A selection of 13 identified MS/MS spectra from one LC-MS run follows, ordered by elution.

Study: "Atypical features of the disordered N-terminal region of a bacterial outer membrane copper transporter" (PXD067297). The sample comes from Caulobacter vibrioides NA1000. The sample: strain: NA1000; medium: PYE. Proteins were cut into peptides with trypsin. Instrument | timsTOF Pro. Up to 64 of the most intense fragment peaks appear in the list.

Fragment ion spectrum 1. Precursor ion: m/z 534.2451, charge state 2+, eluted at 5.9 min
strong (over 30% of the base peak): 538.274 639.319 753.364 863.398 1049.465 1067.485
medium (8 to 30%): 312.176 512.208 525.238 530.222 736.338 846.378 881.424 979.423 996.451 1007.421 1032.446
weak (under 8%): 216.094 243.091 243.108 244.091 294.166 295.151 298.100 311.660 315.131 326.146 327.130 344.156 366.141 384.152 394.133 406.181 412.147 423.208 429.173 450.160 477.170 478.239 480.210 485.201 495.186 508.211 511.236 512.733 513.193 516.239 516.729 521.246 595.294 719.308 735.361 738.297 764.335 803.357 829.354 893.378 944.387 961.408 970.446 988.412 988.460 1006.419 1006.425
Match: ADQNTPEHR (99%)
Theoretical neutral mass: 1066.4792 Da
Precursor mass error: -3.3 ppm
Backbone bonds with an ion: 7 of 8
Precursor neutral mass: 1066.476 Da
Residues whose order the peaks leave open: P6-E7
Peak labels: parent = 1067.485; y4 = 538.274; y6 = 753.364; y5 = 639.319; y7 = 881.424; parent-H2O 2+ = 525.238; y2 = 312.176; y8 = 996.451; y8-NH3 = 979.423; y6-NH3 = 736.338; b5 = 530.222; b5-H2O = 512.208; b4 = 429.173; y4-NH3 = 521.246; b5-NH3 = 513.193; y6-H2O = 735.361; b3 = 315.131; y3-H2O = 423.208; int QN = 243.108; b4-NH3 = 412.147; b8 = 893.378; y2-NH3 = 295.151; int QNT = 344.156; int DQ = 244.091; b3-NH3 = 298.100; y2-H2O = 294.166; int QNT-H2O = 326.146

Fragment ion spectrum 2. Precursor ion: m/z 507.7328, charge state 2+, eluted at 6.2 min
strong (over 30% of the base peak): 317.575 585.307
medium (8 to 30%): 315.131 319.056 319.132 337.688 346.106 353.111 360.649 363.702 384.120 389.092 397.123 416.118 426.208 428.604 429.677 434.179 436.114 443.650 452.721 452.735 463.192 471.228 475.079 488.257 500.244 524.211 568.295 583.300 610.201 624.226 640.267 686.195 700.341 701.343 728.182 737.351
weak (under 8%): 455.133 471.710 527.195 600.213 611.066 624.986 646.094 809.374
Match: EANDPNAQR (90%)
Theoretical neutral mass: 1013.4526 Da
Precursor mass error: -1.6 ppm
Backbone bonds with an ion: 3 of 8
Precursor neutral mass: 1013.451 Da
Residues whose order the peaks leave open: E1-N3, N6-R9
Peak labels: y5 = 585.307; y4-NH3 = 471.228; y4 = 488.257; b3 = 315.131; y6 = 700.341; b6-NH3 = 624.226; y5-NH3 = 568.295

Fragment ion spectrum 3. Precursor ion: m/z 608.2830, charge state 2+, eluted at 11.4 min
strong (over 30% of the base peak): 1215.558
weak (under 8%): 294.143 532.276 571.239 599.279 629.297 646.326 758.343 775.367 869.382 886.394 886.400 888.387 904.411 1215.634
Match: (-17.03)-QSIEENNRDK (90%)
Theoretical neutral mass: 1214.5527 Da
Precursor mass error: -1.1 ppm
Backbone bonds with an ion: 4 of 9
Precursor neutral mass: 1214.551 Da
Residues whose order the peaks leave open: Q1-I3, N7-K10
Peak labels: parent = 1215.558; y5 = 646.326; y6 = 775.367; parent-H2O 2+ = 599.279; y7 = 904.411; y7-H2O = 886.400; y5-NH3 = 629.297; b3-H2O = 294.143; y6-NH3 = 758.343; y4 = 532.276

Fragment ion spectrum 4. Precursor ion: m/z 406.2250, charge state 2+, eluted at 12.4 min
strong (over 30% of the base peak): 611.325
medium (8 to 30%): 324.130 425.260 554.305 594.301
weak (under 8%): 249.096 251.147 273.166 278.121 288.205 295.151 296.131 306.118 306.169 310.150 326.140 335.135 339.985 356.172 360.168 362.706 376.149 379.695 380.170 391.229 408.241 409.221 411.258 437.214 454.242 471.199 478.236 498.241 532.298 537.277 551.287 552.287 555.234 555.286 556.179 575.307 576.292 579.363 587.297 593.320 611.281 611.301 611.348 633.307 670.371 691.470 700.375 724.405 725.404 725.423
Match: SIGEHLR (99%)
Theoretical neutral mass: 810.4348 Da
Precursor mass error: +0.8 ppm
Backbone bonds with an ion: 5 of 6
Precursor neutral mass: 810.435 Da
Residues whose order the peaks leave open: L6-R7
Peak labels: y5 = 611.325; y5-NH3 = 594.301; y3 = 425.260; int GEH = 324.130; y4 = 554.305; int GEH-H2O = 306.118; y2 = 288.205; int IGEH = 437.214; y3-NH3 = 408.241; y6 = 724.405; y6 2+ = 362.706; y4-NH3 = 537.277; y5-H2O = 593.320; y5 2+ = 306.169

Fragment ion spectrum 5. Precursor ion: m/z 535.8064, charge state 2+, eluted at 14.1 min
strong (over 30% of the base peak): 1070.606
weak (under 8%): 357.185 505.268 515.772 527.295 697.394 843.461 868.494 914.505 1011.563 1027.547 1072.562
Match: RAEILNQAR (90%)
Theoretical neutral mass: 1069.5992 Da
Precursor mass error: -0.9 ppm
Backbone bonds with an ion: 4 of 8
Precursor neutral mass: 1069.598 Da
Residues whose order the peaks leave open: I4-N6, Q7-R9
Peak labels: parent = 1070.606; parent-NH3 2+ = 527.295; b6 = 697.394; y8 = 914.505; b3 = 357.185; y7 = 843.461

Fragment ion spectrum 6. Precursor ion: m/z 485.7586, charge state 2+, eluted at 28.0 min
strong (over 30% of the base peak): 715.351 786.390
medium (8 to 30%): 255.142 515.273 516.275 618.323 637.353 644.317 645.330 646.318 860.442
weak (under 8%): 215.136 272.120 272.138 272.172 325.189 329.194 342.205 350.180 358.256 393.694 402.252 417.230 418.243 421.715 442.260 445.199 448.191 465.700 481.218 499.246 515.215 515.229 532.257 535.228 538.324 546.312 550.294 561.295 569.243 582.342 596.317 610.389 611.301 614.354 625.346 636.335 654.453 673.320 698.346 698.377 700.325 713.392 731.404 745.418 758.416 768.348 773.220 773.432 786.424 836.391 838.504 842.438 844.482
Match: ALAAEWGPR (99%)
Theoretical neutral mass: 969.5032 Da
Precursor mass error: -0.6 ppm
Backbone bonds with an ion: 6 of 8
Precursor neutral mass: 969.503 Da
Residues whose order the peaks leave open: A1-L2, P8-R9
Peak labels: y7 = 786.390; y6 = 715.351; y5 = 644.317; y4 = 515.273; y3 = 329.194; y2 = 272.172; y7 2+ = 393.694

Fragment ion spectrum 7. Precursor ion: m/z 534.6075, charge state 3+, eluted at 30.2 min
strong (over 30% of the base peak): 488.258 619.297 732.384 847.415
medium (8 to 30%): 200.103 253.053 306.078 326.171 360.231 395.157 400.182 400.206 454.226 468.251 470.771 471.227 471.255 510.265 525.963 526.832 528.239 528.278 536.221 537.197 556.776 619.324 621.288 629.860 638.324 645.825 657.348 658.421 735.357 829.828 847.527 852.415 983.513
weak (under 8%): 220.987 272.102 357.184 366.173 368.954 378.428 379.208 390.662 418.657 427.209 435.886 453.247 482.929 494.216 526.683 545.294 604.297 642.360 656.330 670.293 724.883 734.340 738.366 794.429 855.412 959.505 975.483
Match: QTIQGQVDLMNAQR (99%)
Theoretical neutral mass: 1600.7991 Da
Precursor mass error: +1.0 ppm
Backbone bonds with an ion: 7 of 13
Precursor neutral mass: 1600.801 Da
Residues whose order the peaks leave open: Q1-Q4, N11-R14
Peak labels: y5 = 619.297; y4 = 488.258; y6 = 732.384; y7 = 847.415; b5 = 528.278; y4-NH3 = 471.227; b4 = 471.255; b6-H2O = 638.324; b3-NH3 = 326.171; int GQVD = 400.182; b4-NH3 = 454.226; b8-H2O = 852.415; b5-H2O = 510.265; int AQ = 200.103; b9 = 983.513; b6 = 656.330; b4-H2O = 453.247; y3-NH3 = 357.184; b7-NH3 = 738.366

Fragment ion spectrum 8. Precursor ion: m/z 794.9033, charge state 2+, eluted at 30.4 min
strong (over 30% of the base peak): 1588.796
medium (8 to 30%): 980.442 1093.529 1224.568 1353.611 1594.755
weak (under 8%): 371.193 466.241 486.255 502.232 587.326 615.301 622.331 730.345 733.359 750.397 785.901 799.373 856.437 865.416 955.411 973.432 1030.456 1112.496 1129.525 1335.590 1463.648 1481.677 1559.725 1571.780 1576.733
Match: KIEDEQIAEWTAR (90%)
Theoretical neutral mass: 1587.7893 Da
Precursor mass error: +1.7 ppm
Backbone bonds with an ion: 3 of 12
Precursor neutral mass: 1587.792 Da
Residues whose order the peaks leave open: K1-D4, Q6-I7, A8-R13
Peak labels: parent = 1588.796; b10-H2O = 1224.568; y6 = 733.359; b4 = 486.255; parent-H2O 2+ = 785.901; b5 = 615.301; b7 = 856.437

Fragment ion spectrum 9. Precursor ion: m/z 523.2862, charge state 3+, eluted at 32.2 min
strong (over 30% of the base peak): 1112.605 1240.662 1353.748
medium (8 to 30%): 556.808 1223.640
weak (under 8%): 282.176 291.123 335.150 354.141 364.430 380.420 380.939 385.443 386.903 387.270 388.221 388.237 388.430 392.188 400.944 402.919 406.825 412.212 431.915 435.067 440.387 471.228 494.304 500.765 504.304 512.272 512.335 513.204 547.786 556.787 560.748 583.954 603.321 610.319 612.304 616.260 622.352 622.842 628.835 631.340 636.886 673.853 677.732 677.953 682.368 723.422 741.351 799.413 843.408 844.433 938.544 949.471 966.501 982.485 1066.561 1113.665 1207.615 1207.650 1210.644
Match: DVLQLRPDQDGALK (90%)
Theoretical neutral mass: 1566.8366 Da
Precursor mass error: +0.1 ppm
Backbone bonds with an ion: 4 of 13
Precursor neutral mass: 1566.837 Da
Residues whose order the peaks leave open: D1-V2, L5-D8, Q9-K14
Peak labels: y12 = 1353.748; y11 = 1240.662; y10 = 1112.605; y10 2+ = 556.808; y11-NH3 = 1223.640; y9-NH3 = 982.485; y6 = 631.340

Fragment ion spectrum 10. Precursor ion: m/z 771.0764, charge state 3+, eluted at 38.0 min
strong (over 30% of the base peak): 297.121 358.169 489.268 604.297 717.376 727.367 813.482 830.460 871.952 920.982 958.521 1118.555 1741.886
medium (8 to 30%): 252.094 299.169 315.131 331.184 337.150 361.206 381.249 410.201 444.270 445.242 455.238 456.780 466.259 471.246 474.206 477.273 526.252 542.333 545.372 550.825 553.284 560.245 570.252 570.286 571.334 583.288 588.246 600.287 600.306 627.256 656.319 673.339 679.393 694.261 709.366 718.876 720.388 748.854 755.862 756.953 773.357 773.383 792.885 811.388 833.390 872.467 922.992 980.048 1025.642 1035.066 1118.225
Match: SGVNIVSGGTDSHLM(+15.99)LVDLRPK (90%)
Theoretical neutral mass: 2310.2002 Da
Precursor mass error: +3.1 ppm
Backbone bonds with an ion: 6 of 21
Precursor neutral mass: 2310.207 Da
Residues whose order the peaks leave open: S1-N4, S7-T10, D11-H13, L14-L16, V17-K22
Peak labels: y16 = 1741.886; y17 2+ = 920.982; b4 = 358.169; y9 2+ = 550.825; y12 2+ = 720.388; b16 2+ = 792.885

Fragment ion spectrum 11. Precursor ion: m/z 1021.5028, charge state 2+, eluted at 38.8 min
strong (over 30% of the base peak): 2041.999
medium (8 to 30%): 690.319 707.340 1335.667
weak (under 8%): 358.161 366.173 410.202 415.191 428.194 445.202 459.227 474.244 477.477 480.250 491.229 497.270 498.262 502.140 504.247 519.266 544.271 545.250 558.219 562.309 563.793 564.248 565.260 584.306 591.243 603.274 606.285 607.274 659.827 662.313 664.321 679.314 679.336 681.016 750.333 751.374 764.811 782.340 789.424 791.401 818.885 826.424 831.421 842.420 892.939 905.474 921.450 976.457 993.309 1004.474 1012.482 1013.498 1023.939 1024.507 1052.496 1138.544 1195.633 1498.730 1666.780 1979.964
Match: VTGTNAYPTFSNPANFNVK (90%)
Theoretical neutral mass: 2040.9905 Da
Precursor mass error: +0.3 ppm
Backbone bonds with an ion: 7 of 18
Precursor neutral mass: 2040.991 Da
Residues whose order the peaks leave open: V1-T2, N5-A6, P8-F10, S11-N12, P13-K19
Peak labels: parent = 2041.999; b7 = 707.340; y12 = 1335.667; b7-NH3 = 690.319; y7 = 789.424; parent-H2O 2+ = 1012.482; a7 = 679.336; y16 2+ = 892.939; b10 = 1052.496; y12-NH3 2+ = 659.827; y13 = 1498.730; y15 2+ = 842.420; y15-NH3 = 1666.780; b6 = 544.271; y17 2+ = 921.450; a10 = 1024.507

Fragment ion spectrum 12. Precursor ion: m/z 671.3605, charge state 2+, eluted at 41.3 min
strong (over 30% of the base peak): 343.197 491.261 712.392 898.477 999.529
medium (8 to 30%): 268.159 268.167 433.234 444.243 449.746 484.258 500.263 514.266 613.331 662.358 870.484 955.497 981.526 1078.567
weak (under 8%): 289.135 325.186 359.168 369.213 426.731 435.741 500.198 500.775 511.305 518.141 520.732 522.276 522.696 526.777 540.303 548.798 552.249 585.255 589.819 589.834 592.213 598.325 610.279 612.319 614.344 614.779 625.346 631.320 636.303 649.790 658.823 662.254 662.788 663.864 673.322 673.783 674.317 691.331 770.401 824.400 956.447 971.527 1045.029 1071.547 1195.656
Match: RIEDVVWTPVAG (99%)
Theoretical neutral mass: 1340.7089 Da
Precursor mass error: -1.8 ppm
Backbone bonds with an ion: 7 of 11
Precursor neutral mass: 1340.706 Da
Residues whose order the peaks leave open: R1-D4, A11-G12
Peak labels: b8 = 999.529; y4 = 343.197; b6 = 712.392; b8-H2O 2+ = 491.261; b7 = 898.477; b8 2+ = 500.263; b8-H2O = 981.526; b9-H2O = 1078.567; y5 = 444.243; b4 = 514.266; parent-H2O 2+ = 662.358; a7 = 870.484; int VWTP = 484.258; b7 2+ = 449.746; b5 = 613.331; int PVA = 268.167; a8 = 971.527; b10 2+ = 598.325; b10-NH3 2+ = 589.819; y6-H2O = 612.319; y4-H2O = 325.186; b10 = 1195.656; b9 2+ = 548.798; int TPVA = 369.213

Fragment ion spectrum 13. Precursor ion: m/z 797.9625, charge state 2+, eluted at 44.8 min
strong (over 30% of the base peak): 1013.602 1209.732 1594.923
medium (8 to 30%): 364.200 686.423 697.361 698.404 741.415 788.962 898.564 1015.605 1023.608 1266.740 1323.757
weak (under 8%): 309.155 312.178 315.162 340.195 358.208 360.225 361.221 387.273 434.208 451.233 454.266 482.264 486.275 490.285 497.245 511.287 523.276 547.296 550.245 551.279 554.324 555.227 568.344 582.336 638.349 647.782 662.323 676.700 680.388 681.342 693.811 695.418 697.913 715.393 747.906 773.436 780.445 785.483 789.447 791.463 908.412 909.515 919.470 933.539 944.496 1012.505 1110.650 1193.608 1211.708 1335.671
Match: ISAGGPVDLVIVNAAAK (99%)
Theoretical neutral mass: 1593.9090 Da
Precursor mass error: +0.9 ppm
Backbone bonds with an ion: 10 of 16
Precursor neutral mass: 1593.910 Da
Residues whose order the peaks leave open: P6-V7, I11-N13, A14-K17
Peak labels: parent = 1594.923; y12 = 1209.732; y10 = 1013.602; y7 = 686.423; y9 = 898.564; y13 = 1266.740; parent-H2O 2+ = 788.962; y14 = 1323.757; y16 2+ = 741.415; b8 = 697.361; y8 = 785.483; b7 = 582.336; y15 2+ = 697.913; y4 = 360.225; parent-NH3 2+ = 789.447; b10 = 909.515